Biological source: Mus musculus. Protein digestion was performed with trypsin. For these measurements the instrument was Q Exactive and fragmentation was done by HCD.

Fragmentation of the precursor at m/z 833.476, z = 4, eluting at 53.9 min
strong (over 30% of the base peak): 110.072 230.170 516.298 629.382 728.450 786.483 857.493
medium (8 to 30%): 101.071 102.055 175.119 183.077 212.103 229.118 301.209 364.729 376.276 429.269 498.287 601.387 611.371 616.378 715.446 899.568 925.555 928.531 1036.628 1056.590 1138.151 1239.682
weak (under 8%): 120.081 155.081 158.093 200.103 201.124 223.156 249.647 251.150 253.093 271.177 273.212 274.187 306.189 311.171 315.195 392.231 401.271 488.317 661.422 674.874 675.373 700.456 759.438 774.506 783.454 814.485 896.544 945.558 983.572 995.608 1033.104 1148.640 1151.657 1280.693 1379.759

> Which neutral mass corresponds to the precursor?
Neutral mass: 3329.875 Da; formula: (m/z − 1.00728) × 4.

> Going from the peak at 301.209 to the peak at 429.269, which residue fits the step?
The two peaks differ by 128.060; this matches glutamine (Q), residue mass 128.059.

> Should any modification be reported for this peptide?
Yes, it carries a TMT 6/10/11-plex tag on the N-terminus and a TMT 6/10/11-plex tag on K13.

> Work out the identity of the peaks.
imm Q (101.071), imm E (102.055), imm H (110.072), y1-NH3 (158.093), y1 (175.119), AQ internal (200.103), SL internal (201.124), PN internal (212.103), HL-CO internal (223.156), VE internal (229.118), intact tag (230.170), HL internal (251.150), DH internal (253.093), y2-NH3 (271.177), a1 (273.212), b1 (301.209), PNV internal (311.171), a2 (401.271), b2 (429.269), y4 (488.317), y13+++ (498.287), b3 (516.298), a4 (601.387), b4-H2O (611.371), y5 (616.378), b4 (629.382), a5 (700.456), y6 (715.446), b5 (728.450), PNVDK(tmt) internal (783.454), y7 (786.483), b6 (857.493), PNVDK(tmt)L internal (896.544), y8 (899.568), y14++ (925.555), b7 (928.531), y9 (1036.628), b8 (1056.590), y18++ (1138.151), y10 (1151.657), y11 (1280.693), y12 (1379.759)

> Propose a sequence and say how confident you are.
(tmt)-AQSLVEAQPNVDK(tmt)LVEDHLAVQSLIR
Estimated confidence: almost certain, 99%